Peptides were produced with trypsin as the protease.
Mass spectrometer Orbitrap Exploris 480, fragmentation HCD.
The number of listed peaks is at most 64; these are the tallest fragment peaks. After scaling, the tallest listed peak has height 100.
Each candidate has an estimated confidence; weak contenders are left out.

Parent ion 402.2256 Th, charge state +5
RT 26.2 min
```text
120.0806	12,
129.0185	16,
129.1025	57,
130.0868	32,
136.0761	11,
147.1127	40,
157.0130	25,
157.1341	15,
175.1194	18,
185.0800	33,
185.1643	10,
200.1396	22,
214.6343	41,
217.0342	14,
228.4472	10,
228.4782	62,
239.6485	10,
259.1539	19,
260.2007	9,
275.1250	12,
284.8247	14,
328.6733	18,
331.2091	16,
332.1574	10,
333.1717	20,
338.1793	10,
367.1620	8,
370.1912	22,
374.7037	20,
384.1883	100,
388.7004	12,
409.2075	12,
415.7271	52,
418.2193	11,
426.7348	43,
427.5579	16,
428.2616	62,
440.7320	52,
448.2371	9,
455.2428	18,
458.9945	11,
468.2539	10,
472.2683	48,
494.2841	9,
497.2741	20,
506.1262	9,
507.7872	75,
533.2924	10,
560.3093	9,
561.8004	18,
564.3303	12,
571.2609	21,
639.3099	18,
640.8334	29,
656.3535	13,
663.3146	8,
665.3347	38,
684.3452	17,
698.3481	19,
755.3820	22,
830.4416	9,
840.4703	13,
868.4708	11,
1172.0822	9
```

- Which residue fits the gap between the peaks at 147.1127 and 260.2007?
  With a residue mass of 113.0841, leucine or isoleucine (L/I) matches the gap of 113.0880.

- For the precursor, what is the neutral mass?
  The m/z less the proton mass (1.00728), all multiplied by 5, is 2006.092 Da.

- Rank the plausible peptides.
  NIHHHQILAINRGENLK
Estimated confidence: confident, 99%

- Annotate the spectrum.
  b6++ = 384.19, y9++ = 507.79, y1-H2O = 129.10, b7++ = 440.73, y7++ = 415.73, y8++ = 472.27, y1 = 147.11, y1-NH3 = 130.09, a2 = 200.14, b8++ = 497.27, b5 = 639.31, y10++ = 564.33, y7 = 830.44, y2 = 260.20, y5 = 560.31

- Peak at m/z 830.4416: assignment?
  m/z 830.4416 is labelled y7, which refers to the last 7 residues (NRGENLK), charge 1+.

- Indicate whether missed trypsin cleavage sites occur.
  After R12; 1 in total.

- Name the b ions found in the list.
  b5, b6, b7 and b8.

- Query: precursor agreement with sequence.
  The expected m/z is 402.2257, making the error -0.3 ppm.